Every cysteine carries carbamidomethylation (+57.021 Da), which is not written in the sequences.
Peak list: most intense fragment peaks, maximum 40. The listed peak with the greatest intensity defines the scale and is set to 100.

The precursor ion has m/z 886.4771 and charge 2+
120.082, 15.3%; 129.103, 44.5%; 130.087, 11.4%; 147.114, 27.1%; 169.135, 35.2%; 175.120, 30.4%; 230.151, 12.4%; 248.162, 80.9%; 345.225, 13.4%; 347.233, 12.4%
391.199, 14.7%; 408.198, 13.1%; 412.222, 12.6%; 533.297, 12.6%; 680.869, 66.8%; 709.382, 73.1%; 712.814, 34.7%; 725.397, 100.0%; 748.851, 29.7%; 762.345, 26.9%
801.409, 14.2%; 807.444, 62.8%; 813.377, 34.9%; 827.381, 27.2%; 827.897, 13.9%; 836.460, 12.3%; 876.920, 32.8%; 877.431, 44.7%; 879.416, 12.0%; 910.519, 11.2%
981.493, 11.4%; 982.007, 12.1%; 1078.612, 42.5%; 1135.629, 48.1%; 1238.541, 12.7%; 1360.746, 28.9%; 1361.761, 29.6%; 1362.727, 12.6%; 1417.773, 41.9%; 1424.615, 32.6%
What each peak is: {"175.12": "y1+ +R", "345.23": "y3+ +GL", "725.40": "y7+", "910.52": "y9+ +GK", "1078.61": "y11+ +PA", "1135.63": "y12+ +G", "1360.75": "y14+ +PQ", "680.87": "y14++", "1417.77": "y15+ +G", "709.38": "y15++", "807.44": "y17++ +PV", "412.22": "b5+", "836.46": "y8-NH3+", "1361.76": "y14+ 13C"}
Top candidate: TGPVGPQGPAGKPGPEGLR
Posterior probability: 0.99
PTMs: none | Theoretical neutral mass: 1770.9377 Da | Bonds covered: 9 of 18 | Measured neutral mass: 1770.940 Da

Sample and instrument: Species: Homo sapiens. Experimental condition: material: cells; extract: HLA class I bound peptides (immunoprecipitation); fraction: SCX fraction 2. The technique used to fragment the peptides was HCD.